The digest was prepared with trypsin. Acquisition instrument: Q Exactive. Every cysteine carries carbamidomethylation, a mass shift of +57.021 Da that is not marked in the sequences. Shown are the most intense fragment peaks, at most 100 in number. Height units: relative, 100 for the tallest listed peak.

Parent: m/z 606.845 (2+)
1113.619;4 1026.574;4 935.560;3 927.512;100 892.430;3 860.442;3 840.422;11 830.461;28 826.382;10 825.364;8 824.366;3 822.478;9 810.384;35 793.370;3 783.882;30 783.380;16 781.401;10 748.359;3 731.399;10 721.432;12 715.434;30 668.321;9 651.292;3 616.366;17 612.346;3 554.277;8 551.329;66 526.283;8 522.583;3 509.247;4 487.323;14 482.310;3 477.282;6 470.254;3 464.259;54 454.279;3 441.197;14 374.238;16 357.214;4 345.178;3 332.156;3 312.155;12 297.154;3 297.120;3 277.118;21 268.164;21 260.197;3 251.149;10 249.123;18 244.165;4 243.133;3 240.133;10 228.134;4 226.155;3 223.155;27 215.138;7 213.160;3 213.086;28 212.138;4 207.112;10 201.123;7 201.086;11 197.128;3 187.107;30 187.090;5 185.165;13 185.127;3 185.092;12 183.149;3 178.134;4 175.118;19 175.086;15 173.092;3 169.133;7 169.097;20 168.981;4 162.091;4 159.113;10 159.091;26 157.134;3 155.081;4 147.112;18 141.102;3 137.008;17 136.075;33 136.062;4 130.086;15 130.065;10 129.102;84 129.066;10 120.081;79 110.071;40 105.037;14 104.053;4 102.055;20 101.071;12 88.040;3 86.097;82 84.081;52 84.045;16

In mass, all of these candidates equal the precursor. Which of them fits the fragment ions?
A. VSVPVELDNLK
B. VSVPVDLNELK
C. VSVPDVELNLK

Select C (VSVPDVELNLK). Series b and y, matched ions: 10 for A, 10 for B and 12 for C.

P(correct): 99%
Peak labels: 927.51 -> y8, 129.10 -> y1-H2O, 86.10 -> L/I immonium, 464.26 -> y8(2+), 84.08 -> K-NH3 immonium, 715.43 -> y6, 187.11 -> b2, 830.46 -> y7, 268.16 -> b3-H2O, 102.06 -> E immonium, 169.10 -> b2-H2O, 147.11 -> y1, 616.37 -> y5, 84.05 -> E-H2O immonium, 374.24 -> y3, 130.09 -> y1-NH3, 441.20 -> internal-PDVE, 487.32 -> y4, 312.16 -> internal-VPD, 159.11 -> a2, 668.32 -> internal-PDVELN, 554.28 -> internal-PDVEL, 1113.62 -> y10, 1026.57 -> y9, 357.21 -> y3-NH3, 88.04 -> D immonium, 260.20 -> y2